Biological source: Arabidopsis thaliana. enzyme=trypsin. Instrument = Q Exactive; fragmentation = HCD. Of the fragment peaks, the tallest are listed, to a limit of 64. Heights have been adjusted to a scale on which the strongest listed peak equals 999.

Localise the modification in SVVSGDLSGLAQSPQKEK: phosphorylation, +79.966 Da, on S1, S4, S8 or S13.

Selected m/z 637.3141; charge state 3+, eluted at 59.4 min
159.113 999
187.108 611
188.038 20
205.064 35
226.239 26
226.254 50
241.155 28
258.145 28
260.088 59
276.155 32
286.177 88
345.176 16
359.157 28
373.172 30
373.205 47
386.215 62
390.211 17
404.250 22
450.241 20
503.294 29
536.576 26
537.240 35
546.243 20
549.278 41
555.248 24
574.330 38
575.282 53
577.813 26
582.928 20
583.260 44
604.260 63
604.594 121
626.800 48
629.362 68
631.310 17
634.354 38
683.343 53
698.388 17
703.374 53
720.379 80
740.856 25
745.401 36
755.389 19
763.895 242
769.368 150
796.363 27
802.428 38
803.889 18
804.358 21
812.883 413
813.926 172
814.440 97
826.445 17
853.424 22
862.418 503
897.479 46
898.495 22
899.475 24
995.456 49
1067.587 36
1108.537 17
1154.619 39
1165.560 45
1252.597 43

The modification is assigned to S13: SVVSGDLSGLAQS[+79.9663]PQKEK. The assignment to S13 agrees with y6 at 796.363, y9 at 1108.537 and y10 at 1165.560, while the assignment to S8 does not. A fit to y11^2 at 626.800, y12^2 at 683.343 and y14^2 at 769.368 is obtained with S13 and not with S4. Agreement with b2 at 187.108, y15^2 at 812.883 and y16^2 at 862.418 is found for S13 but not for S1.

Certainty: 99%
Assignments: {"y2": 276.16, "y3": 404.25, "y5": 629.36, "y6": 796.36, "y8": 995.46, "y9": 1108.54, "y10": 1165.56, "y11": 1252.60, "y11^2": 626.80, "y12^2": 683.34, "y13^2": 740.86, "y14^2": 769.37, "y15^2": 812.88, "y16^2": 862.42, "y16^3": 575.28, "b2": 187.11, "b3": 286.18, "b4": 373.21, "y2-18": 258.15, "y6-98": 698.39, "y7-98": 826.45, "y10-98": 1067.59, "y11-98": 1154.62, "y11-98^2": 577.81, "y12-98^2": 634.35, "y14-98^2": 720.38, "y15-98^2": 763.90, "a2": 159.11, "parent-18^3": 631.31, "int. SGD": 260.09, "int. VSGD": 359.16, "int. SGDL": 373.17}